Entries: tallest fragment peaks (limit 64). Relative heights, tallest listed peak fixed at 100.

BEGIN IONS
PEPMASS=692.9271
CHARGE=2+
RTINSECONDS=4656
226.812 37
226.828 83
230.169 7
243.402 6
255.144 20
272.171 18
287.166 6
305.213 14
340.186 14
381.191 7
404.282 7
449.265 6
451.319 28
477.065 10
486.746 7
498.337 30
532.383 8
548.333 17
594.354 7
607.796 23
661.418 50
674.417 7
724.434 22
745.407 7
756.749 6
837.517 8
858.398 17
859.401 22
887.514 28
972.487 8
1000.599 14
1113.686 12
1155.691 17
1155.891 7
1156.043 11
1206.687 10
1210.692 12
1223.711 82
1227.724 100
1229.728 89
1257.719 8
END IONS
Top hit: (tmtpro)-GSVLPEILPR
Assignment confidence: very high
Alternatives: none
Mods: a TMTpro tag on the N-terminus | Formula: C57[13C]7H110N14[15N]2O17 | Intensity explained: 28% | Bond coverage: 6 of 9 | Protein's organism: Bdellovibrio bacteriovorus | Precursor neutral mass: 1383.840 Da
Labelled peaks:
y2	272.171
y4	498.337
y6	724.434
y7	837.517
b2	449.265
b3	548.333
b4	661.418
b6	887.514
b7	1000.599
b8	1113.686
y2-NH3	255.144
internal LPE	340.186
cleaved tag	305.213

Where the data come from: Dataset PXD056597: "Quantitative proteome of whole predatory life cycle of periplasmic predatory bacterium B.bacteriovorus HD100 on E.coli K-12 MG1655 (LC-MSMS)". The origin of the sample is Bdellovibrio bacteriovorus HD100. Sample conditions: strain: HD100 and K-12 MG1655; material: cell pellet; genotype: wild type; medium: Ca/HEPES buffer. The protein sample was treated with trypsin for digestion. Spectrometer: Orbitrap Fusion Lumos.